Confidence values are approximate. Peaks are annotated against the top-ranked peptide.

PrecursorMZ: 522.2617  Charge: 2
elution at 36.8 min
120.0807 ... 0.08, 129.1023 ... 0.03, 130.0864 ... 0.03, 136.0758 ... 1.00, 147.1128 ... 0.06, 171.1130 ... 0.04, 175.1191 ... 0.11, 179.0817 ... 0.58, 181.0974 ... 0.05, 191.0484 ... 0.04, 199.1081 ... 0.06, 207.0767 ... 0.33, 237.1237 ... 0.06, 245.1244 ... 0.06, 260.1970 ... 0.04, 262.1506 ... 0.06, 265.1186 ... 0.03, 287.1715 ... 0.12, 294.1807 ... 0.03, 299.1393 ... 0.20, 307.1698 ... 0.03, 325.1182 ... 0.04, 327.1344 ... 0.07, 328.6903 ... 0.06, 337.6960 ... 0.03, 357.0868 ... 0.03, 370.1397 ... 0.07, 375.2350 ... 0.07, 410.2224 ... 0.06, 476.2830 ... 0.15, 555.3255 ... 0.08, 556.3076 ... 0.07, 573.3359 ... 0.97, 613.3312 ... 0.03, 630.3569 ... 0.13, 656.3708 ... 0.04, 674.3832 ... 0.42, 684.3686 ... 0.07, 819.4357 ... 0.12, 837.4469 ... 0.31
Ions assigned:
  175.1191 y1+
  262.1506 y2+
  375.2350 y3+
  476.2830 y4+
  573.3359 y5+
  287.1715 y5++
  674.3832 y6+
  337.6960 y6++
  837.4469 y7+
  207.0767 b1+
  370.1397 b2+
  245.1244 y2-NH3+
  555.3255 y5-H2O+
  556.3076 y5-NH3+
  656.3708 y6-H2O+
  328.6903 y6-H2O++
  819.4357 y7-H2O+
  410.2224 y7-H2O++
  179.0817 a1+
  171.1130 int(TP-CO)
  181.0974 int(TP-H2O)
  199.1081 int(TP)
  237.1237 int(YT-CO)
  265.1186 int(YT)
  136.0758 imm. Y
Top hit: [+43.0058]-YYTPTISR
Assignment confidence: 0.99
Also possible: none in contention
PTMs: carbamylation on the N-terminus
Molecular formula: C47H70N12O15
Calculated monoisotopic mass: 1042.5084 Da
Error: +0.5 ppm
Intensity explained: 85%
Bonds covered: 7 of 7
Observed mass: 1042.509 Da
Residues the ladder does not order: none

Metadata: Species: Homo sapiens. The sample: clinical group: histologically normal; time: adult; material: monocytes; extract: basic reversed-phase peptide fractionation; method: basic reversed-phase fractionation, LTQ Orbitrap Elite; fraction: 02. The digesting enzyme was trypsin. Fragmentation mode: HCD.